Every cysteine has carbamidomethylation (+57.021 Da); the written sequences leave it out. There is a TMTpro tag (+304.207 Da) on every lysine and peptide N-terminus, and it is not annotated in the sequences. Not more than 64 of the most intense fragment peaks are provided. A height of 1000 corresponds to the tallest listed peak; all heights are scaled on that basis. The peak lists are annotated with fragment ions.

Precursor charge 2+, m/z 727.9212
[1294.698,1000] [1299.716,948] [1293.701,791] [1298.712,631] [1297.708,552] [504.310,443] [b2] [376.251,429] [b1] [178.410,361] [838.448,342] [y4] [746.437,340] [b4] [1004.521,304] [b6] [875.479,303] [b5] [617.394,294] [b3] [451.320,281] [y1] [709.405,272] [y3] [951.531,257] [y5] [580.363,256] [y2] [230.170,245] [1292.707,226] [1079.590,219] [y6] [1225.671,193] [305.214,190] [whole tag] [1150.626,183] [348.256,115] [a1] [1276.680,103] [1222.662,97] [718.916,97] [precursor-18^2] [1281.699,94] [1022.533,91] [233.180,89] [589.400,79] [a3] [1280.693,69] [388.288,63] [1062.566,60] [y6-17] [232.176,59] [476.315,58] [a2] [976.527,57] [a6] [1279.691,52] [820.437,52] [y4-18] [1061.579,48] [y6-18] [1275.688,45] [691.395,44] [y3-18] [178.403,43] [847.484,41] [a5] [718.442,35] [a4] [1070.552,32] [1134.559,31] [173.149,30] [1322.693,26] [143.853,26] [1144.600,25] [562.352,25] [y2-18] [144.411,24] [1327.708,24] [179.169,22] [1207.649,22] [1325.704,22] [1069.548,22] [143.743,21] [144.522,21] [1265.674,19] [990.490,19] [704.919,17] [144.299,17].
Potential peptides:
  AQIEEEK (0.50)
  AQLEEEK (0.50)
Leucine and isoleucine cannot be told apart here.
Observed mass: 1453.828 Da

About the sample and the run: Species sampled: Homo sapiens. Experimental condition: strain: HCT116; material: cell lysate; extract: soluble fraction after 48-58 °C heat gradient; multiplexed treatments: water control, O-acetyl-ADP-ribose, ADP-ribose, nicotinamide, NAD, AMP (1 mM each). Proteolytic enzyme: trypsin. Acquired on Orbitrap Fusion Lumos with HCD.